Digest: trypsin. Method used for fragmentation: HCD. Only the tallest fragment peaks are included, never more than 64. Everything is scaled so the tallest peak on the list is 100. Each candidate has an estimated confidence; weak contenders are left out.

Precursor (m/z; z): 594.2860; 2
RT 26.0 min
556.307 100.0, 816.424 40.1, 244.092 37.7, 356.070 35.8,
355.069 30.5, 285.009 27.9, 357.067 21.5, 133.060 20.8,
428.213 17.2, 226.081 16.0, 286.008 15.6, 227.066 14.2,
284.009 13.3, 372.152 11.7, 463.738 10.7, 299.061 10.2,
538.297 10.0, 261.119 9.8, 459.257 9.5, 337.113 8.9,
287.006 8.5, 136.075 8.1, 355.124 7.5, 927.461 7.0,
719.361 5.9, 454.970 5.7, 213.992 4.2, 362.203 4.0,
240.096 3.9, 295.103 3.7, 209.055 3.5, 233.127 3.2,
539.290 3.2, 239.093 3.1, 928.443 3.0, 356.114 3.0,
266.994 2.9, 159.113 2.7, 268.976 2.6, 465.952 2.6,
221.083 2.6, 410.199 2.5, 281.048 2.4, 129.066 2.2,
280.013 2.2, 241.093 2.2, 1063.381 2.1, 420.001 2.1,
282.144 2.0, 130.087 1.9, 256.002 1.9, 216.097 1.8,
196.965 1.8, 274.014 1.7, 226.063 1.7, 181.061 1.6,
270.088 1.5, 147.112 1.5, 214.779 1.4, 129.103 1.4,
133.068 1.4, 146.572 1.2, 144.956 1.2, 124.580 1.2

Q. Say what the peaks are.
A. 129.103 -> y1-H2O+ | 130.087 -> y1-NH3+ | 136.075 -> imm(Y) | 147.112 -> y1+ | 216.097 -> a2+ | 226.081 -> b2-H2O+ | 227.066 -> b2-NH3+ | 244.092 -> b2+ | 282.144 -> int(PPS) | 355.124 -> b3-NH3+ | 362.203 -> y3+ | 372.152 -> b3+ | 410.199 -> int(PPSQ) | 459.257 -> y4+ | 463.738 -> y8-H2O++ | 538.297 -> y5-H2O+ | 556.307 -> y5+ | 816.424 -> y7+ | 927.461 -> y8-NH3+

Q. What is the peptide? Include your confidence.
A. DQQPYPPSQK
Certainty: 99%
Alternative assignments: none